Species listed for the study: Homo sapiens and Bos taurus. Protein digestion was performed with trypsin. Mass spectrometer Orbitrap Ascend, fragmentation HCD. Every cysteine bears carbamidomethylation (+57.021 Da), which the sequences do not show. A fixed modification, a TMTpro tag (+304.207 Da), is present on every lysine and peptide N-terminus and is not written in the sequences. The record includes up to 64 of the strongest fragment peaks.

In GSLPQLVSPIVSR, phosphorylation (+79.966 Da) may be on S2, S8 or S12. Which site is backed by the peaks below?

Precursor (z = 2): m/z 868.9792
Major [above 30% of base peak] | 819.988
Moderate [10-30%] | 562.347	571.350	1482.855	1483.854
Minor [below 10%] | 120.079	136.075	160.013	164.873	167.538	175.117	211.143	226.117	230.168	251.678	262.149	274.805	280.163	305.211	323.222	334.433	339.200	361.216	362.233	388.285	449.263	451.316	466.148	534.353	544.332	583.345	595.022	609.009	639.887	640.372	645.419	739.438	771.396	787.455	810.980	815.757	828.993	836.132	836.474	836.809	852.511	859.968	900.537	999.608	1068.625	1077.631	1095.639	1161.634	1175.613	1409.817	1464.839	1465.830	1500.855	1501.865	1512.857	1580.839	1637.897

When tested against y2 at 262.149, y3 at 361.216 and y5 at 571.350, the placement at S8 holds and the placement at S12 does not. Judged by b2 at 449.263, b3 at 562.347 and b6 at 900.537, the fit is to S8 and not to S2. The modification is located at S8, i.e. GSLPQLVS[Phospho]PIVSR.

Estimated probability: 99%
Fragment annotation: 819.99: parent-H3PO4++; 571.35: y5; 562.35: b3; 1077.63: y10-H3PO4; 1068.63: b8-H3PO4; 175.12: y1; 262.15: y2; 449.26: b2; 900.54: b6; 787.46: b5; 361.22: y3; 859.97: parent-H2O++; 305.21: intact tag; 362.23: b1; 999.61: b7; 544.33: b3-H2O; 534.35: a3; 1175.61: y10; 211.14: internal-LP; 739.44: y7-H3PO4; 226.12: internal-PQ; 339.20: internal-LPQ; 640.37: y6-H3PO4